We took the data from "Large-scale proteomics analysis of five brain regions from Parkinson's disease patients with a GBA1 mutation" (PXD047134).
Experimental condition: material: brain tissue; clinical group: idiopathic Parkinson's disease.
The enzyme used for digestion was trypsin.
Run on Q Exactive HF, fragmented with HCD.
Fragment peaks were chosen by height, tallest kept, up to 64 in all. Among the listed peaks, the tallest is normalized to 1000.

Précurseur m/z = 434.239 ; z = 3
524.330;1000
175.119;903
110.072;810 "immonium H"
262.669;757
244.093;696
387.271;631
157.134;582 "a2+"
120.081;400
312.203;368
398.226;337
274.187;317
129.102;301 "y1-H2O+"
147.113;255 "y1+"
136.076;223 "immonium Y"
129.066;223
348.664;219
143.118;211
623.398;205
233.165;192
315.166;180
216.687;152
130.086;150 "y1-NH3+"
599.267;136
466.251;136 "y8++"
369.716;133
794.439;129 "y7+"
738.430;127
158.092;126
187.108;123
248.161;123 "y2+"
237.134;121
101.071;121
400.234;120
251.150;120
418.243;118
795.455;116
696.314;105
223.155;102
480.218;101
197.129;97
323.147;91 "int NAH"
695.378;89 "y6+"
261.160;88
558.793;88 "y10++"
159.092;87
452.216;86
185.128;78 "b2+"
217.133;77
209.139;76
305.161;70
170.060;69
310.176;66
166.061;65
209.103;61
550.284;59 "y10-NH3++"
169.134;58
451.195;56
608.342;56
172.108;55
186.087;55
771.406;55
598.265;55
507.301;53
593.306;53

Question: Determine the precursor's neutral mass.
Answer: The neutral mass is 1299.695 Da, from (m/z − 1.00728) × 3.

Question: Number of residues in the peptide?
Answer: Residues: 12.

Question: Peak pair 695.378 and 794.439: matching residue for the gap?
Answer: A residue mass of 99.068, that of valine (V), matches the observed gap of 99.061.

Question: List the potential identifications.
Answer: AINAHVNLGYTK, 0.99

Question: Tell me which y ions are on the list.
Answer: y1, y2, y6, y7, y8 and y10.

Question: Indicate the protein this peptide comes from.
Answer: Protein NipSnap homolog 3B (NIPSNAP3B, Q9BS92), residues 168 to 179.

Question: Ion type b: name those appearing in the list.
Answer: b2.